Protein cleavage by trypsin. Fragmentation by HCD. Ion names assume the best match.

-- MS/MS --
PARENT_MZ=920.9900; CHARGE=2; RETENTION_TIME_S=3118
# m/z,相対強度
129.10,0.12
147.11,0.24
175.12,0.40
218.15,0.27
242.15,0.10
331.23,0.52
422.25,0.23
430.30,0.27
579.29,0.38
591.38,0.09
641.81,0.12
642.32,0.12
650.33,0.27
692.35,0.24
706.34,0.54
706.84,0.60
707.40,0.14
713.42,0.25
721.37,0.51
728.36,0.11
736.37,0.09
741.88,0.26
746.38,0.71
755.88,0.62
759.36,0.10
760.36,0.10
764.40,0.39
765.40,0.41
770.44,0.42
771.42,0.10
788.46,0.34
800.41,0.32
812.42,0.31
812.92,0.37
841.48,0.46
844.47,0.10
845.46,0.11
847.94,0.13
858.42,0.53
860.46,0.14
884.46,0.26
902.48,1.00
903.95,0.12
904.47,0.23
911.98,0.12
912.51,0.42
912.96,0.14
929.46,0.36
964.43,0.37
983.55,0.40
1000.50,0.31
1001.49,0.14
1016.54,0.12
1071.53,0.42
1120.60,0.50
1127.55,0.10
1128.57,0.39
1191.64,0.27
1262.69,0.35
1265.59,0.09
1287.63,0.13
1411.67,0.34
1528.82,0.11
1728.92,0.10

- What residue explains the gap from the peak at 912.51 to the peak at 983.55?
  The separation is 71.04, consistent with alanine (A) at residue mass 71.04.

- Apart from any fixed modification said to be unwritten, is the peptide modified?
  No, none to report.

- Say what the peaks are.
  129.10 (y1-H2O); 147.11 (y1); 218.15 (y2); 242.15 (b2); 331.23 (y3); 430.30 (y4); 579.29 (b5); 641.81 (b14^2+); 650.33 (b6); 706.34 (b15^2+); 713.42 (y7); 721.37 (b7); 755.88 (b16^2+); 770.44 (y8); 800.41 (y17^2+); 812.42 (b17^2+); 812.92 (b17^2+ M+1); 841.48 (y9); 847.94 (b18^2+); 858.42 (b8); 911.98 (precursor-H2O^2+); 912.51 (y10); 929.46 (b9); 983.55 (y11); 1000.50 (b10); 1071.53 (b11); 1120.60 (y12); 1128.57 (b12); 1191.64 (y13); 1262.69 (y14); 1265.59 (b14-NH3); 1411.67 (b15)

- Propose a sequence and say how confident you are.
  LQAHEAAHAAAGPGEVLAK (confidence 90%)